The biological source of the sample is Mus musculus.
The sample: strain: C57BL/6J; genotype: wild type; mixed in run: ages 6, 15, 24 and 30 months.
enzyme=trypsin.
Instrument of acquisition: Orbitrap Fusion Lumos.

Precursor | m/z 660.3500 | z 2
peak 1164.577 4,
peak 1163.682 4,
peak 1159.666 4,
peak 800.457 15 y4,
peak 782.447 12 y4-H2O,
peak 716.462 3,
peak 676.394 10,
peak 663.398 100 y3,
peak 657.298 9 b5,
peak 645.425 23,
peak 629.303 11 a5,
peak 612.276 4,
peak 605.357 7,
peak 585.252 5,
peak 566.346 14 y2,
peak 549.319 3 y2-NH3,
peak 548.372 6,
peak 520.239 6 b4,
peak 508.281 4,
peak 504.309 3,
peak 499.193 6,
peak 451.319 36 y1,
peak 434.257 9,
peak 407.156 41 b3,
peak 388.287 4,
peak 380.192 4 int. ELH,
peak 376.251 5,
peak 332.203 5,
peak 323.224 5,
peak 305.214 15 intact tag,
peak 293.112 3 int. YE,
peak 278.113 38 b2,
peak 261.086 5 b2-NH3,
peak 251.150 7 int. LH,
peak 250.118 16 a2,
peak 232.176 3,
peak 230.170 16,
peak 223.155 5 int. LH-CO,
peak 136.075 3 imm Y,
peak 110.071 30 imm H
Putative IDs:
  NYELHPDK(tmtpro)	near certain
Formula: C53[13C]7H91N13[15N]2O18
Precursor error: +0.9 ppm
Bonds covered: 6 of 7
Precursor neutral mass: 1318.685 Da
Order taken from the database: N1-Y2